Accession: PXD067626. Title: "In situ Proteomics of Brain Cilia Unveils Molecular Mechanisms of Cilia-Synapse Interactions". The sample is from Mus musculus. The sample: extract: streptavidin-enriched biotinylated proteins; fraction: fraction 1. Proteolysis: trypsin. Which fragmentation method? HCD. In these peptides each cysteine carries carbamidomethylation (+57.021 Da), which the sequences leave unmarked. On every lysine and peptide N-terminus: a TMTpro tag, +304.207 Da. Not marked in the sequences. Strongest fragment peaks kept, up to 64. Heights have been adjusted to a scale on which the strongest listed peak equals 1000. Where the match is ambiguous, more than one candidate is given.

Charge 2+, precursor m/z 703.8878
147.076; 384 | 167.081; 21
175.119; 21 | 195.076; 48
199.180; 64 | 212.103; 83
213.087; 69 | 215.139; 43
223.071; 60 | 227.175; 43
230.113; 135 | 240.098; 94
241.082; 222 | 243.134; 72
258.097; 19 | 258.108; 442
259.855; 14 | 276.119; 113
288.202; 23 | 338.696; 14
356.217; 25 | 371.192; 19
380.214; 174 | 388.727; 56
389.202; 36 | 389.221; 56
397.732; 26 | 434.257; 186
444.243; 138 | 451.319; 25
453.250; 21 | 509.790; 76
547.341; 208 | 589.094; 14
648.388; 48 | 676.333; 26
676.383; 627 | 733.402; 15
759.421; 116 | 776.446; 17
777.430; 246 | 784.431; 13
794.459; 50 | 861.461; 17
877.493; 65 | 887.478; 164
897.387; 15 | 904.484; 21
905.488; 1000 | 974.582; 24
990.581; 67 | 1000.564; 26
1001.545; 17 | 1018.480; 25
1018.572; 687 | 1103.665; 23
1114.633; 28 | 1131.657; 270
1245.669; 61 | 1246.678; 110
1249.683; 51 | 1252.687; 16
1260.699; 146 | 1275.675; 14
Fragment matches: [(147.076, "y1 +Q"), (276.119, "y2 +E"), (389.202, "y3 +L"), (434.257, "b1 +E"), (547.341, "b2 +L"), (676.383, "b3 +E"), (777.430, "b4 +T"), (905.488, "b5 +Q"), (1018.572, "b6 +L"), (1131.657, "b7 +L"), (1260.699, "b8 +E"), (258.108, "y2-H2O"), (371.192, "y3-H2O"), (759.421, "b4-H2O"), (887.478, "b5-H2O"), (1000.564, "b6-H2O"), (1001.545, "b6-NH3"), (1114.633, "b7-NH3"), (648.388, "a3"), (877.493, "a5"), (990.581, "a6"), (1103.665, "a7"), (199.180, "internal-LL-CO"), (212.103, "internal-TQ-H2O"), (215.139, "internal-LE-CO"), (227.175, "internal-LL"), (230.113, "internal-TQ"), (243.134, "internal-LE"), (356.217, "internal-LLE")]
Top hit: ELETQLLEQ
Probability correct: 0.99
Other contenders: none close
Modified residues: only the fixed ones; Elemental formula: C55[13C]7H104N12[15N]2O22; Precursor error: -1.0 ppm; Bond coverage: 8 of 8; From protein: Actin-related protein 10 (Actr10, Q9QZB7); Species: Mus musculus; Residues the ladder does not order: none